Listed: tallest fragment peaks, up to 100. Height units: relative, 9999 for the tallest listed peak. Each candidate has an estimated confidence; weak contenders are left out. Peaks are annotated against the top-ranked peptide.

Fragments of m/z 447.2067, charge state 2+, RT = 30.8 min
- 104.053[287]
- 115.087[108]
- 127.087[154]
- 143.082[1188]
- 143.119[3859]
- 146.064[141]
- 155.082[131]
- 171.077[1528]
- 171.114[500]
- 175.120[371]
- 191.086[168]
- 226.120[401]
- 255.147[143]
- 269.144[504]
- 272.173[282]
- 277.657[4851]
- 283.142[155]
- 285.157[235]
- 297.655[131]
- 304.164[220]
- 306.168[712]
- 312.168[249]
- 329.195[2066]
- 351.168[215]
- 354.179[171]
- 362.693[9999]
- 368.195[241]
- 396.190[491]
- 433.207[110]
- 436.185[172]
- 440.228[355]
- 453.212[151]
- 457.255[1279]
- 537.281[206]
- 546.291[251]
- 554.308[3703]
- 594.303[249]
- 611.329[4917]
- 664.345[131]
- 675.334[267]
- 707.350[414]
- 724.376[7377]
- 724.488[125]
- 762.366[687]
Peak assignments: 175.120 [y1+], 304.164 [y2+], 433.207 [y3+], 546.291 [y4+], 675.334 [y5+], 762.366 [y6+], 191.086 [a2+], 104.053 [Imm-M]
Peptide: MSELEER
Est. probability: 90%
Calculated monoisotopic mass: 892.3960 Da
Precursor mass error: +3.1 ppm
Bonds covered: 6 of 6
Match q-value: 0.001
From protein: Laminin subunit gamma-2 (LAMC2, Q13753)
Position in protein: 1142-1148
Species: Homo sapiens
Observed mass: 892.399 Da
Specificity: one end was not made by the enzyme
Order not shown by the fragments: none

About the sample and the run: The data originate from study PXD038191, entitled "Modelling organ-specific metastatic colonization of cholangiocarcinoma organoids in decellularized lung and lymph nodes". Sample species: Homo sapiens. Recorded for this sample: material: decellularized lung tissue. The proteins had been digested by trypsin. The measurements used Orbitrap Fusion Lumos as the mass spectrometer and HCD for fragmentation.